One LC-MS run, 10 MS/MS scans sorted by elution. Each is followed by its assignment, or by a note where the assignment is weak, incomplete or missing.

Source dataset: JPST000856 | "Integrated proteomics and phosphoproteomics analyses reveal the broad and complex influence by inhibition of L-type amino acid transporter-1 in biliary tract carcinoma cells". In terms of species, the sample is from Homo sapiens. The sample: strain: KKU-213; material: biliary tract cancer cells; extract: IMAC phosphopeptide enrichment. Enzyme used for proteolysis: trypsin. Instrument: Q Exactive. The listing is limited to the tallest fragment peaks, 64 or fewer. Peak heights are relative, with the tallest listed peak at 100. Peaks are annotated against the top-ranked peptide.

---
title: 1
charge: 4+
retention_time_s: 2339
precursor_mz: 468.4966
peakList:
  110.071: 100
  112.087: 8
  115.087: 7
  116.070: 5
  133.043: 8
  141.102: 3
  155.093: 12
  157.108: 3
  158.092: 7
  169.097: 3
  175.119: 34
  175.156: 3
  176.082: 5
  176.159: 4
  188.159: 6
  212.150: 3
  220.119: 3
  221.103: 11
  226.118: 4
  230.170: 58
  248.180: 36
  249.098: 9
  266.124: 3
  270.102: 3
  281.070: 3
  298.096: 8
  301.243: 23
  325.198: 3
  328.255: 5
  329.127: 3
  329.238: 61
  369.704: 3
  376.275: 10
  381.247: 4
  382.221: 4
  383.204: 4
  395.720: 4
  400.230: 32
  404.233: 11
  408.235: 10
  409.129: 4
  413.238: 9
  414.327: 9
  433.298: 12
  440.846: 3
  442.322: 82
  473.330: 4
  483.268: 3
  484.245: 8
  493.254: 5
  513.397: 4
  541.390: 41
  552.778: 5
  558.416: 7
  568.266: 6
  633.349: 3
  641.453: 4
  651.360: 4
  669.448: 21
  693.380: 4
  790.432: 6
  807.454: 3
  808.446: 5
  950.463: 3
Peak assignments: 175.119: y1+, 400.230: y3+, 329.238: b1+, 442.322: b2+, 541.390: b3+, 669.448: b4+, 157.108: y1-H2O+, 158.092: y1-NH3+, 382.221: y3-H2O+, 383.204: y3-NH3+, 483.268: y4-H3PO4+, 807.454: y7-H3PO4+, 404.233: y7-H3PO4++, 484.245: y8-H3PO4++, 552.778: y9-H3PO4++, 301.243: a1+, 414.327: a2+, 513.397: a3+, 641.453: a4+, 141.102: internal-PA-CO, 169.097: internal-PA, 226.118: internal-PQ, 266.124: internal-QH, 270.102: internal-HC(cam)-CO, 298.096: internal-HC(cam), 325.198: internal-PAR, 329.127: internal-C(cam)PA, 110.071: imm(H), 112.087: imm(R-NH3), 133.043: imm(C(cam)), 230.170: cleaved tag
Peptide call: (tmt)-VLVQHC(cam)PART(ph)PQR (confidence 0.98)
Elemental formula: C74[13C]4H133N25[15N]O23PS
Matched intensity: 72%
Measured neutral mass: 1869.957 Da

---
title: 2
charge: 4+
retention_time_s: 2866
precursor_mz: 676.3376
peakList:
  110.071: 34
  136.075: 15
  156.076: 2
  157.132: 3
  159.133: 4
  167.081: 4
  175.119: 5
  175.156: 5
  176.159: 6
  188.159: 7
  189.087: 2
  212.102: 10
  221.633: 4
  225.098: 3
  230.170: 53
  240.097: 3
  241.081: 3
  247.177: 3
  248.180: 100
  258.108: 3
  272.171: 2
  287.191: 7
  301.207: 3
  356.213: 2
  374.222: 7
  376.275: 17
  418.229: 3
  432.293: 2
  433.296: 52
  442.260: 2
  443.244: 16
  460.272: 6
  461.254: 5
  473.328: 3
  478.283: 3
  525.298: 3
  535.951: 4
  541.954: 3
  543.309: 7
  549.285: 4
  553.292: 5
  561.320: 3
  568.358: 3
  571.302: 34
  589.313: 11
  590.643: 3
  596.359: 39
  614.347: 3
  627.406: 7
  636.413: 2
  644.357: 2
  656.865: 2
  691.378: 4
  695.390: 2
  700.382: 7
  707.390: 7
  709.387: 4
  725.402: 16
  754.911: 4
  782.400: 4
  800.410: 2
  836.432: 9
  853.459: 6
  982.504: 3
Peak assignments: no assignments
Peptide call: none found
Measured neutral mass: 2701.321 Da

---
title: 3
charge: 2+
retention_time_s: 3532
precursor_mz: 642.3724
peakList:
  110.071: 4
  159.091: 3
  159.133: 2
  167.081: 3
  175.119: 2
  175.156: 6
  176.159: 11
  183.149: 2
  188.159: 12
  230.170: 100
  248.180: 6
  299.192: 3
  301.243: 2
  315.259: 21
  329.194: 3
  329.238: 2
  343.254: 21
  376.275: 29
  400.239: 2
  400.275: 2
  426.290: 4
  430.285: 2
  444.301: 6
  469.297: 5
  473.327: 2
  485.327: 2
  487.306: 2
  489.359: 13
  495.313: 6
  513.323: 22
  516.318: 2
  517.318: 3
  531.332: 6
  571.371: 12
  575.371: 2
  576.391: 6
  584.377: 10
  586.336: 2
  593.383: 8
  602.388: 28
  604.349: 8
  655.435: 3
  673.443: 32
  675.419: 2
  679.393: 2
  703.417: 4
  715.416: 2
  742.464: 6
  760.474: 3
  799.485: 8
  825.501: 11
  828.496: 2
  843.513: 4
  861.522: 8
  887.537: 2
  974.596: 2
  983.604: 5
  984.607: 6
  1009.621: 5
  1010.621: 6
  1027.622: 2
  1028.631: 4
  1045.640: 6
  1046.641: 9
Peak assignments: 376.275: y1+, 489.359: y2+, 576.391: y3+, 673.443: y4+, 343.254: b1+, 444.301: b2+, 655.435: y4-H2O+, 742.464: y5-H3PO4+, 843.513: y6-H3PO4+, 426.290: b2-H2O+, 513.323: b3-H3PO4+, 315.259: a1+, 593.383: precursor-H3PO4++, 230.170: cleaved tag
Peptide call: (tmt)-ITS(ph)PSLK(tmt) (confidence 0.95)
Elemental formula: C49[13C]8H101N10[15N]2O18P
Matched intensity: 53%
Measured neutral mass: 1282.730 Da

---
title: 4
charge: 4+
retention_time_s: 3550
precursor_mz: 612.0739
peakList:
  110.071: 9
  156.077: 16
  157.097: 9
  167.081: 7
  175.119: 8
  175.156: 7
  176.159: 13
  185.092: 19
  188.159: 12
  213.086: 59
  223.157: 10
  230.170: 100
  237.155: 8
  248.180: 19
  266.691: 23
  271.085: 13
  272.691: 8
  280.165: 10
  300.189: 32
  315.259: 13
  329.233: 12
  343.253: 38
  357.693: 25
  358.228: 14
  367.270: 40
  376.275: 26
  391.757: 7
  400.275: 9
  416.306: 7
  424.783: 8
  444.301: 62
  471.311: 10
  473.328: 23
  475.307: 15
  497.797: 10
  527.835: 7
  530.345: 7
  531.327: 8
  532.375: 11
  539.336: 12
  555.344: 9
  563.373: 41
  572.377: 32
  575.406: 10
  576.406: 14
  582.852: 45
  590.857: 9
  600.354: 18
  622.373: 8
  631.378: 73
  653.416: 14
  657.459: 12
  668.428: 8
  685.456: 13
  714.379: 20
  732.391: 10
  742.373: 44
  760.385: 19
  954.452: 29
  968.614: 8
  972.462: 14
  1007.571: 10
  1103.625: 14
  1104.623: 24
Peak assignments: no assignments
Peptide call: unknown
Measured neutral mass: 2444.266 Da

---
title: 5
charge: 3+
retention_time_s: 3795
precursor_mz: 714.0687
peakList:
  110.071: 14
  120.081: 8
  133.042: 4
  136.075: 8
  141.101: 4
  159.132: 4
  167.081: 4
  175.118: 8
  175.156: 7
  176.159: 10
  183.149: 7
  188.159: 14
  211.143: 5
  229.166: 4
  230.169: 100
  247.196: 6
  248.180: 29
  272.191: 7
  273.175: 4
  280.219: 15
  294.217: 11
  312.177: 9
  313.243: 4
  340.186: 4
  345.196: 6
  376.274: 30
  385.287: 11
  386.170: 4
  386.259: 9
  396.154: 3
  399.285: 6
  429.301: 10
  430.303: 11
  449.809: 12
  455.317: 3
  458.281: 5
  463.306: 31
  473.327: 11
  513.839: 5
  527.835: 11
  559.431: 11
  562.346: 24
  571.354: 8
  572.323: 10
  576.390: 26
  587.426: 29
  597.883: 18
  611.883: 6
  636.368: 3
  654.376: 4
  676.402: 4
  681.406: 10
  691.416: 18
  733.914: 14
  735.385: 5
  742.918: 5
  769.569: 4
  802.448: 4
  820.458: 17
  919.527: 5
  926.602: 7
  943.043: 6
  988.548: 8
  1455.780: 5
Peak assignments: no assignments
Peptide call: not identified
Measured neutral mass: 2139.184 Da

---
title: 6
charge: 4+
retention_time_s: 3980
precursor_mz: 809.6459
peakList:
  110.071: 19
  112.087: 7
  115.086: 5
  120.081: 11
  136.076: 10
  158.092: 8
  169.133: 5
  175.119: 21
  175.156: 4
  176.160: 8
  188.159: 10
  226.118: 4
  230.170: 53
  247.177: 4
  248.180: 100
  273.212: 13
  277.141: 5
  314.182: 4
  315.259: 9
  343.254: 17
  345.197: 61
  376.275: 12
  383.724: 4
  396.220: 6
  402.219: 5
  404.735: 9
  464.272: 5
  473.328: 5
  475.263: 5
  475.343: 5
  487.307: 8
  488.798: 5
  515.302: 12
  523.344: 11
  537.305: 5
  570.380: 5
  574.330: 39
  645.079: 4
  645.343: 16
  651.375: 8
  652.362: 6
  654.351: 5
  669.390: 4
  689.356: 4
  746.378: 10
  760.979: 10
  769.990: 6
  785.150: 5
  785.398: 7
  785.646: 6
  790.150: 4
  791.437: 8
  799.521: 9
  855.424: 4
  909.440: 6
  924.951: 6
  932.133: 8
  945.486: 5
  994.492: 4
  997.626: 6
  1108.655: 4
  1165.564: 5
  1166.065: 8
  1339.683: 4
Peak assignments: no assignments
Peptide call: unassigned
Measured neutral mass: 3234.554 Da

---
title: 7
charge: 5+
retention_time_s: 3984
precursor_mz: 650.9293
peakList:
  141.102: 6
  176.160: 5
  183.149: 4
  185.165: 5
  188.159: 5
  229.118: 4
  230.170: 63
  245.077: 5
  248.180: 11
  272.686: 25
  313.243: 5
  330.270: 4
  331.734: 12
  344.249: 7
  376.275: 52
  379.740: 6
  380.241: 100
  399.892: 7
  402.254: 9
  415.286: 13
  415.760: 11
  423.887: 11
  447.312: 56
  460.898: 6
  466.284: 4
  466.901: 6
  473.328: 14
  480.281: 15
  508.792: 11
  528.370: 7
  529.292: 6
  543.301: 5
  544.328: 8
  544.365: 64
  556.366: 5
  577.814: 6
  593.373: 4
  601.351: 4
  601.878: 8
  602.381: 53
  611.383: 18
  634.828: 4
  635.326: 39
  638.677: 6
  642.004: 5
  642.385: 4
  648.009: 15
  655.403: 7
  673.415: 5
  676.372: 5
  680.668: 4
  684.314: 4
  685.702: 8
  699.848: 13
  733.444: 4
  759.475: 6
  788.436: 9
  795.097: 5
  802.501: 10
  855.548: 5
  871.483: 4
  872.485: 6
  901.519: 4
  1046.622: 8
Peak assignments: no assignments
Peptide call: no peptide assigned
Measured neutral mass: 3249.610 Da

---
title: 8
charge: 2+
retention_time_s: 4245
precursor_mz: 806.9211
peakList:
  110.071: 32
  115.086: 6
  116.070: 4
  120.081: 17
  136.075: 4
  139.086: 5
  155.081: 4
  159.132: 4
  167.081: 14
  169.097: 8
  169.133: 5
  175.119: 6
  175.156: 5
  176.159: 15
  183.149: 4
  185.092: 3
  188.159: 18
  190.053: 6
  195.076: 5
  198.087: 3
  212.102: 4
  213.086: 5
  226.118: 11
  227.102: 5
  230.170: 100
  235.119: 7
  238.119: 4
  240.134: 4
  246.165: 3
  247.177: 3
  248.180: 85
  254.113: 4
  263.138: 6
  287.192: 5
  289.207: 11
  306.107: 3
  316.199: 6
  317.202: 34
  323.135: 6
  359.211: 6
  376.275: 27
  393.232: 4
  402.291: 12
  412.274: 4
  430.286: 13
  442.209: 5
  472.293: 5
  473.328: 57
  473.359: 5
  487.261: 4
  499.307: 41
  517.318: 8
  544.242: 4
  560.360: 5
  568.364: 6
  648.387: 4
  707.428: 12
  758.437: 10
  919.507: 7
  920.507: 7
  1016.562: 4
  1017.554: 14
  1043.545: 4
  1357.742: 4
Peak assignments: 376.275: y1+, 473.328: y2+, 560.360: y3+, 359.211: b1+, 230.170: cleaved tag
Peptide call: (tmt)-ESAQLS(ph)GASPK(tmt) (confidence 0.50) or anything else (confidence 0.50)
Measured neutral mass: 1611.828 Da

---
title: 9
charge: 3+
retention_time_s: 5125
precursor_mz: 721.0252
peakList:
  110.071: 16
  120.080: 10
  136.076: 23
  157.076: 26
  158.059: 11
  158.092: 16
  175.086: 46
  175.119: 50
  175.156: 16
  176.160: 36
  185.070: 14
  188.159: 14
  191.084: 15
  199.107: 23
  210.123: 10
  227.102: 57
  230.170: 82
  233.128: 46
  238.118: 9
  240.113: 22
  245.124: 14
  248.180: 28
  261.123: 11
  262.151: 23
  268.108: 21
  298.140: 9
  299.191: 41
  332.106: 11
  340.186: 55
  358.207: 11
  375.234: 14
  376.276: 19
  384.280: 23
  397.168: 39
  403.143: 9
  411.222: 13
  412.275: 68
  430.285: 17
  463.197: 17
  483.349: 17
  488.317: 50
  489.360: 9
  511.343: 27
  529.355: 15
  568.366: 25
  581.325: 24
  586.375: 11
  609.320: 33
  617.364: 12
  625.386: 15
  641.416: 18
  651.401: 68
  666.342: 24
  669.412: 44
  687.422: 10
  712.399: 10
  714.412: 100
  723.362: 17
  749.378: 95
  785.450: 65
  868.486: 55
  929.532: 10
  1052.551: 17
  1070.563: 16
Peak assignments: 175.119: y1+, 262.151: y2+, 375.234: y3+, 488.317: y4+, 1052.551: y8+, 397.168: b1+, 158.092: y1-NH3+, 245.124: y2-NH3+, 358.207: y3-NH3+, 412.275: b2-H3PO4+, 230.170: cleaved tag
Peptide call: (tmt)-S(ph)LENENLQRLS(ph)LLSR (confidence 0.95)
Elemental formula: C82[13C]4H152N25[15N]O34P2
Matched intensity: 22%
Measured neutral mass: 2160.054 Da

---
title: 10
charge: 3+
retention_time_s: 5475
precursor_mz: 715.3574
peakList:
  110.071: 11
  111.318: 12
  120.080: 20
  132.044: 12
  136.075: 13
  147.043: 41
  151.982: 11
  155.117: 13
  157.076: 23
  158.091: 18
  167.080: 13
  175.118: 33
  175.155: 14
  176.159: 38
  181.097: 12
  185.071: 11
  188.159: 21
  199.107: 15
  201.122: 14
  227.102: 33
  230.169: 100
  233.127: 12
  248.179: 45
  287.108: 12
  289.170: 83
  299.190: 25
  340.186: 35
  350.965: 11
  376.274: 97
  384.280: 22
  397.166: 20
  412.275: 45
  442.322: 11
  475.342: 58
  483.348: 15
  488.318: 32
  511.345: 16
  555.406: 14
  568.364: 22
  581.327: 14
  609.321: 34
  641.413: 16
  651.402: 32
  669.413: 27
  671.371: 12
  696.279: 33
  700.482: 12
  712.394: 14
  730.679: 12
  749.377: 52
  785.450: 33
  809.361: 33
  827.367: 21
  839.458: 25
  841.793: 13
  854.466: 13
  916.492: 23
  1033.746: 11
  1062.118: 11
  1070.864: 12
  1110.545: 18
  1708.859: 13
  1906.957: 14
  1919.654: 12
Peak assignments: no assignments
Peptide call: no peptide assigned
Measured neutral mass: 2143.050 Da